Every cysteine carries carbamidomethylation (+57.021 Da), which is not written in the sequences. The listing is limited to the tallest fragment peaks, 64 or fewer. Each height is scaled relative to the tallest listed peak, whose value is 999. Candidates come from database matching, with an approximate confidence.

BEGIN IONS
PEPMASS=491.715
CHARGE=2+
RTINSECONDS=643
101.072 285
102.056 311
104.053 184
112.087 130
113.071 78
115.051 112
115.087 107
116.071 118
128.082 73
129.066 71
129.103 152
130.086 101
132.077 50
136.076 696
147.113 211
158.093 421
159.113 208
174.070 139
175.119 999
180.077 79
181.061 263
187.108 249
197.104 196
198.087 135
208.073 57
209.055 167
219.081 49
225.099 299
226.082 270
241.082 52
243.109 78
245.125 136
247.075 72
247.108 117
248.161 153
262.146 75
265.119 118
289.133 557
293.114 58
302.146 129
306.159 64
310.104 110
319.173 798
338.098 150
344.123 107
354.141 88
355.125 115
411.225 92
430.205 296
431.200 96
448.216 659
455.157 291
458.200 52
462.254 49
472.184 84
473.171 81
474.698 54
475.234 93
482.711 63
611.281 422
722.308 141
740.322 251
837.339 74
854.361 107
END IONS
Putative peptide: QNEYEGSR, 0.99
Molecular formula: C39H59N13O17 | Calculated mass: 981.4152 Da | Matched intensity: 57% | Bonds covered: 6 of 7 | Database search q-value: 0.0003 | Protein: Thioredoxin domain-containing protein 5 homolog (prtp, Q9VYV3) | Species: Drosophila melanogaster | Order not fixed by the main ion series: G6-S7
Identified fragments: 101.072 a1, 102.056 immonium E, 112.087 immonium R-NH3, 136.076 immonium Y, 158.093 y1-NH3, 175.119 y1, 225.099 b2-H2O, 226.082 b2-NH3, 243.109 b2, 245.125 y2-NH3, 265.119 int EY-CO, 293.114 int EY, 302.146 y3-NH3, 319.173 y3, 354.141 b3-H2O, 355.125 b3-NH3, 430.205 y4-H2O, 448.216 y4, 482.711 precursor-H2O 2+, 611.281 y5, 722.308 y6-H2O, 740.322 y6, 837.339 y7-NH3, 854.361 y7

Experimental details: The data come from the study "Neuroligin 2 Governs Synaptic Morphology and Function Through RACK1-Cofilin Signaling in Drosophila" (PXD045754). Origin (species): Drosophila melanogaster. Recorded for this sample: extract: affinity pull-down. Enzyme: trypsin. Acquired on Q Exactive with HCD.